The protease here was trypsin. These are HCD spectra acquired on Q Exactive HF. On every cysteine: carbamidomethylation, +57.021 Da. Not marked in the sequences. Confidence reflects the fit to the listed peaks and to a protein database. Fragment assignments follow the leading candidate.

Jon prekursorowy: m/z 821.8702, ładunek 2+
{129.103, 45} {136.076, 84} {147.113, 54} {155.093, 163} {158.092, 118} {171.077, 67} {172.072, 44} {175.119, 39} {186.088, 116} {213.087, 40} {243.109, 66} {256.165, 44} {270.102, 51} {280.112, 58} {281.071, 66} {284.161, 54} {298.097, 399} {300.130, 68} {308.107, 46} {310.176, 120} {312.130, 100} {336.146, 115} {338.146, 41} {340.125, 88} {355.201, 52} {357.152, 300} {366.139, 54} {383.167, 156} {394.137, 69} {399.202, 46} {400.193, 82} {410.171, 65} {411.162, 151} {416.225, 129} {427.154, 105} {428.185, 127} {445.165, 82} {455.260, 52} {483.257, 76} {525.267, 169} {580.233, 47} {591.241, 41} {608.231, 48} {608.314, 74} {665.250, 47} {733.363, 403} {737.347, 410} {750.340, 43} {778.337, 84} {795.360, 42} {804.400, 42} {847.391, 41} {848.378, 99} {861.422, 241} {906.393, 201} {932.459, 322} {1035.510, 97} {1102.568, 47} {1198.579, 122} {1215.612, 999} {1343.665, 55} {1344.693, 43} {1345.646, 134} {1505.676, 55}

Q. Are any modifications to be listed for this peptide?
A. No modifications to list.

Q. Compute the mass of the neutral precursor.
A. First m/z − 1.00728, then × 2: 1641.726 Da.

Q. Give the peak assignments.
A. 129.103 (y1-H2O) | 136.076 (imm Y) | 147.113 (y1) | 270.102 (a2) | 298.097 (b2) | 310.176 (y2) | 427.154 (b3-H2O) | 445.165 (b3) | 525.267 (y4) | 580.233 (a4) | 591.241 (internal PDSQY) | 608.231 (b4) | 665.250 (b5) | 737.347 (y6) | 750.340 (a6) | 778.337 (b6) | 847.391 (y7-H2O) | 848.378 (y7-NH3) | 906.393 (b7) | 1035.510 (y9) | 1198.579 (y10) | 1345.646 (y11) | 1505.676 (y12)

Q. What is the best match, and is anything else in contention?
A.
  HCFYGLQPDSQYK (prob. 99%)

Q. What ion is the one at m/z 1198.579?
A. m/z 1198.579: y10, the last 10 residues (YGLQPDSQYK), charge 1+.

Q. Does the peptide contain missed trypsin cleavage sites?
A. None were missed.

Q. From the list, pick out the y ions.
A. y1, y2, y4, y6, y9, y10, y11 and y12.

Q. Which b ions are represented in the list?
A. b2, b3, b4, b5, b6 and b7.